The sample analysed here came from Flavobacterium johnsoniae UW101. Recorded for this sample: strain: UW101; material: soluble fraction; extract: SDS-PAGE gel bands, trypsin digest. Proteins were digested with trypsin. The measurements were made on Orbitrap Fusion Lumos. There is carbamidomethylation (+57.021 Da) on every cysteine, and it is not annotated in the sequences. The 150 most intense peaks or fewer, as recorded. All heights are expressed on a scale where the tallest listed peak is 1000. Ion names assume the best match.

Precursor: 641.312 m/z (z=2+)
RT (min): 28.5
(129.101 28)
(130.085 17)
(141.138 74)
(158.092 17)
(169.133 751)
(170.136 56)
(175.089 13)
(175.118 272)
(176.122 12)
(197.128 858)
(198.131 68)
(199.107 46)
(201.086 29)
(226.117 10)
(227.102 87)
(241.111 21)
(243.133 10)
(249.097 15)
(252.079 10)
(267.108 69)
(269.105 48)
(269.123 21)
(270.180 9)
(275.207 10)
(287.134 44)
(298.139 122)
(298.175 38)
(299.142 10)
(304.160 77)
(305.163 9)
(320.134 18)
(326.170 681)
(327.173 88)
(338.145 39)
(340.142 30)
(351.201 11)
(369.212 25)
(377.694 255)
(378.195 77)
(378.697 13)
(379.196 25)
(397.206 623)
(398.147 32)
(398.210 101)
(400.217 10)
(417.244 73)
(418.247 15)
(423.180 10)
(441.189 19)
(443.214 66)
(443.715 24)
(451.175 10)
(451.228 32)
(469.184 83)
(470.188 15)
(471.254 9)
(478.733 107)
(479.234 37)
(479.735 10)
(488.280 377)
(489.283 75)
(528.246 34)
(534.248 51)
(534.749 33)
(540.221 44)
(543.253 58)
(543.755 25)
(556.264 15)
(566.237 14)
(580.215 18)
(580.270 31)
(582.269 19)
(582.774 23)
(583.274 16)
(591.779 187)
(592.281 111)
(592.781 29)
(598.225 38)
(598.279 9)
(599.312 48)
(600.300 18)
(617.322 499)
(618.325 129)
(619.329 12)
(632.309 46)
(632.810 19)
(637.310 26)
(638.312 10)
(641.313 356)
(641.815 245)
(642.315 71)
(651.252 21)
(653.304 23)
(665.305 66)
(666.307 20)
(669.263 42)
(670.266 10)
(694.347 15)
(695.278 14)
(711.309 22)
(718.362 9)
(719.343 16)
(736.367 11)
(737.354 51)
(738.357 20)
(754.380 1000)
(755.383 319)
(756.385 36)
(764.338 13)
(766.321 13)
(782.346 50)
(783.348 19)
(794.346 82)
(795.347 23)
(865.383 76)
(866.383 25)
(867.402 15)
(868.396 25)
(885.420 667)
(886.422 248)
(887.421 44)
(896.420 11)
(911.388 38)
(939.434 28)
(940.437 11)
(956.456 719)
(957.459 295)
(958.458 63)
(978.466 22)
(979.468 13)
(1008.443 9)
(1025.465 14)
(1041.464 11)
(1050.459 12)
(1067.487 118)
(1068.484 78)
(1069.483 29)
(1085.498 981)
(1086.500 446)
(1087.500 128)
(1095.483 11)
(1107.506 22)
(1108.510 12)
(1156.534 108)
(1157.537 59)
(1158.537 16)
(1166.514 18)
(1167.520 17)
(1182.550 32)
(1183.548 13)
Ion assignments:
158.092,y1-NH3
169.133,a2
170.136,a2 M+1
175.118,y1
176.122,y1 M+1
197.128,b2
198.131,b2 M+1
201.086,internal AE
241.111,internal MH-CO
243.133,internal IE
249.097,internal HE-H2O
267.108,internal HE
269.105,internal MH
287.134,y2-NH3
298.175,a3
304.160,y2
305.163,y2 M+1
320.134,internal HEA-H2O
326.170,b3
327.173,b3 M+1
338.145,internal HEA
340.142,internal AMH
369.212,a4
377.694,y6²⁺
378.195,y6²⁺ M+1
378.697,y6²⁺ M+2
397.206,b4
398.147,internal MHE
398.210,b4 M+1
400.217,y3-NH3
417.244,y3
418.247,y3 M+1
443.214,y7²⁺
443.715,y7²⁺ M+1
451.228,internal HEAI
469.184,internal EAMH
470.188,internal EAMH M+1
471.254,y4-NH3
478.733,y8²⁺
479.234,y8²⁺ M+1
479.735,y8²⁺ M+2
488.280,y4
489.283,y4 M+1
528.246,b5
534.248,y9-H2O²⁺
534.749,y9-H2O²⁺ M+1
543.253,y9²⁺
543.755,y9²⁺ M+1
599.312,y5-H2O
600.300,y5-NH3
617.322,y5
618.325,y5 M+1
619.329,y5 M+2
632.309,precursor-H2O²⁺
632.810,precursor-H2O²⁺ M+1
637.310,a6
638.312,a6 M+1
641.313,precursor²⁺
641.815,precursor²⁺ M+1
642.315,precursor²⁺ M+2
665.305,b6
666.307,b6 M+1
736.367,y6-H2O
737.354,y6-NH3
738.357,y6-NH3 M+1
754.380,y6
755.383,y6 M+1
756.385,y6 M+2
794.346,b7
795.347,b7 M+1
865.383,b8
866.383,b8 M+1
867.402,y7-H2O
868.396,y7-NH3
885.420,y7
886.422,y7 M+1
887.421,y7 M+2
939.434,y8-NH3
940.437,y8-NH3 M+1
956.456,y8
957.459,y8 M+1
958.458,y8 M+2
978.466,b9
979.468,b9 M+1
1067.487,y9-H2O
1068.484,y9-H2O M+1
1069.483,y9-H2O M+2
1085.498,y9
1086.500,y9 M+1
1087.500,y9 M+2
1107.506,b10
1108.510,b10 M+1
1156.534,y10
1157.537,y10 M+1
1158.537,y10 M+2
Assignment: [Delta:H(2)C(2)]-VAEAMHEAIER
Match confidence: fair, 80%
Neutral mass: 1280.609 Da